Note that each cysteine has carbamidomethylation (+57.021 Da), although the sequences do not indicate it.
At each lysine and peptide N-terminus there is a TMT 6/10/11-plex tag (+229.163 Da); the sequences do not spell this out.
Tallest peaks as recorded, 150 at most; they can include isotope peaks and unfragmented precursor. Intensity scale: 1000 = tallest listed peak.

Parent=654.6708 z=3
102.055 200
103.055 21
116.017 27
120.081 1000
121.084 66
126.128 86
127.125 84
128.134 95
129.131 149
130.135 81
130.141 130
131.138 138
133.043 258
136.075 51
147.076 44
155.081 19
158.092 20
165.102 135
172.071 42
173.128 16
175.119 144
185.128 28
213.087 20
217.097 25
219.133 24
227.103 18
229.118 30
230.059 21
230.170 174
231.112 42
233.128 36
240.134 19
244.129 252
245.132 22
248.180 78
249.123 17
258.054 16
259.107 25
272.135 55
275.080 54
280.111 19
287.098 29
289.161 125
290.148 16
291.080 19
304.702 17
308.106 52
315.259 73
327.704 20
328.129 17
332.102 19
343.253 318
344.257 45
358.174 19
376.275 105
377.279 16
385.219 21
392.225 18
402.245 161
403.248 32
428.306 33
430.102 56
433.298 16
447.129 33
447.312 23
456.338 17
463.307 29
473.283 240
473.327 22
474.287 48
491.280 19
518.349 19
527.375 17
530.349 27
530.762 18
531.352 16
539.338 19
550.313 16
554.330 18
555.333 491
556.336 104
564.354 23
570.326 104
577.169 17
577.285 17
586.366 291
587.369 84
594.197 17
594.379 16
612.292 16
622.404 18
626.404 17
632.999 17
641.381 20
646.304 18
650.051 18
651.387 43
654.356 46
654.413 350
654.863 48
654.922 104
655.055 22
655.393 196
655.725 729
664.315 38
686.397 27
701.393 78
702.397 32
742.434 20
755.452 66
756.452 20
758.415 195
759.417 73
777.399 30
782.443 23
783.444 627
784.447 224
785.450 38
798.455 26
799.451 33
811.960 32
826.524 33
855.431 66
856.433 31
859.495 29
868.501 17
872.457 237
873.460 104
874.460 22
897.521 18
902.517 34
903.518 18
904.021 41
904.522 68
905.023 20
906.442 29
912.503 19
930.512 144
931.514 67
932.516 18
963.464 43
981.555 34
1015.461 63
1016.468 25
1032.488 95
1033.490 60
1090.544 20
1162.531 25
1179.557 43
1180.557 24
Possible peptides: {"LPDVEFCNGDLALNR": "99%"}
Elemental formula: C82[13C]4H137N22[15N]O27S
Precursor mass error: +1.3 ppm
Matched intensity: 66%
Cleavages seen: 12 of 14
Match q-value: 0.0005
Observed mass: 1960.991 Da
Marked peaks:
imm. E	102.055
imm. F	120.081
imm. F 13C	121.084
reporter	126.128
reporter	127.125
reporter	128.134
reporter	129.131
reporter	130.135
reporter	130.141
reporter	131.138
imm. C(cam)	133.043
y1-NH3	158.092
internal NG	172.071
y1	175.119
internal LA	185.128
internal PD	213.087
internal VE	229.118
tag ion	230.170
y2-NH3	272.135
internal CN	275.080
internal FC-CO	280.111
internal NGD	287.098
y2	289.161
internal FC	308.106
a1	315.259
internal CNG	332.102
b1	343.253
b1 13C	344.257
y3-NH3	385.219
y3	402.245
y3 13C	403.248
internal CNGD	447.129
y4	473.283
y4 13C	474.287
b3	555.333
b3 13C	556.336
y5	586.366
y5 13C	587.369
y6	701.393
y6 13C	702.397
a5	755.452
a5 13C	756.452
y7	758.415
y7 13C	759.417
b5	783.444
b5 13C	784.447
b5 13C2	785.450
y8-NH3	855.431
y8-NH3 13C	856.433
y8	872.457
y8 13C	873.460
y8 13C2	874.460
a6	902.517
a6 13C	903.518
b6-H2O	912.503
b6	930.512
b6 13C	931.514
b6 13C2	932.516
y9-NH3	1015.461
y9-NH3 13C	1016.468
y9	1032.488
y9 13C	1033.490
b7	1090.544
y10-NH3	1162.531
y10	1179.557
y10 13C	1180.557

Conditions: Sample source (organism): Oceanidesulfovibrio marinus. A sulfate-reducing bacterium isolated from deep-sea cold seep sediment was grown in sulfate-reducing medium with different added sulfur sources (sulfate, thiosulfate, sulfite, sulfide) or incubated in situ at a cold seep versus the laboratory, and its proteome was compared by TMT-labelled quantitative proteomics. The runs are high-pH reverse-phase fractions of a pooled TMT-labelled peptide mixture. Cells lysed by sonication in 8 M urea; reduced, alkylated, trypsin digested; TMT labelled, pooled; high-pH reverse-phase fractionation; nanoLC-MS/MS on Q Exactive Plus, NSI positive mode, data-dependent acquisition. The protease here was trypsin. Mass spectrometer: Q Exactive Plus. Fragmentation method: HCD.